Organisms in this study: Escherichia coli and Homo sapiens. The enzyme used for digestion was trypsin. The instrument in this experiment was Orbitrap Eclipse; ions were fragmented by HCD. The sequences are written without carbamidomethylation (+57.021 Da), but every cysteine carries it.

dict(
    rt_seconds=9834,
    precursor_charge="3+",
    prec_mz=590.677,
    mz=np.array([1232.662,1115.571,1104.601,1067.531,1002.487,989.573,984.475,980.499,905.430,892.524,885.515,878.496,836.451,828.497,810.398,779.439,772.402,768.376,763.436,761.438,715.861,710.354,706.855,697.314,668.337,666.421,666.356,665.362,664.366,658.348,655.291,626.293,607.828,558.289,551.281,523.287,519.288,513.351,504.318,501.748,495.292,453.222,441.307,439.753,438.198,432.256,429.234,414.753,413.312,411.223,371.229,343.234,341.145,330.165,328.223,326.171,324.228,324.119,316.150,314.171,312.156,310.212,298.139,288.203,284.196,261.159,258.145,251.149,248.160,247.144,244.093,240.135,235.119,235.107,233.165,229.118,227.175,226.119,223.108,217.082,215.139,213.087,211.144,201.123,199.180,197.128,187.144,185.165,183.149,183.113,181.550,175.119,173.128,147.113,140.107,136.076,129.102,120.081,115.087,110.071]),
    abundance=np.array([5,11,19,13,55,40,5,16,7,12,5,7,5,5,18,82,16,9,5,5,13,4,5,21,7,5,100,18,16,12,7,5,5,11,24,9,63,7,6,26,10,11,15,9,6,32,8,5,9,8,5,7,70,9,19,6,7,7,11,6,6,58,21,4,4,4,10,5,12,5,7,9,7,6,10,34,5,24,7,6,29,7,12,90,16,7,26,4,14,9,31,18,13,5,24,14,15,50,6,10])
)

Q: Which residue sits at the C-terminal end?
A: Arginine, R.

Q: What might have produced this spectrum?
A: LTIIPQDPILFSGSLR (prob. 0.99)

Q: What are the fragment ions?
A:
- y1, 175.12
- y2, 288.20
- y4, 432.26
- y5, 519.29
- y6, 666.36
- y7, 779.44
- y8, 892.52
- y9, 989.57
- y9(2+), 495.29
- y10, 1104.60
- y11, 1232.66
- y12(2+), 665.36
- b2, 215.14
- b3, 328.22
- b4, 441.31
- b6, 666.42
- b8, 878.50
- y11-18(2+), 607.83
- b2-18, 197.13
- b3-18, 310.21
- b7-18, 763.44
- a2, 187.14
- a4, 413.31
- prec(2+), 885.52
- internal GSL-18, 240.14
- internal GSL, 258.15
- internal IIP, 324.23
- internal DPI, 326.17
- internal PQD, 341.15
- internal PQDP, 438.20
- internal PQDPI, 551.28
- internal PQDPIL, 664.37
- Imm-F, 120.08

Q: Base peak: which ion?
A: That's y6 at m/z 666.356, in other words the last 6 residues (FSGSLR), charge 1+.

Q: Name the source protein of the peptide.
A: ATP-binding cassette sub-family C member 2 (ABCC2, Q92887, Homo sapiens), residues 1377 to 1392.

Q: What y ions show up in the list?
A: y1, y2, y4, y5, y6, y7, y8, y9, y10, y11 and y12.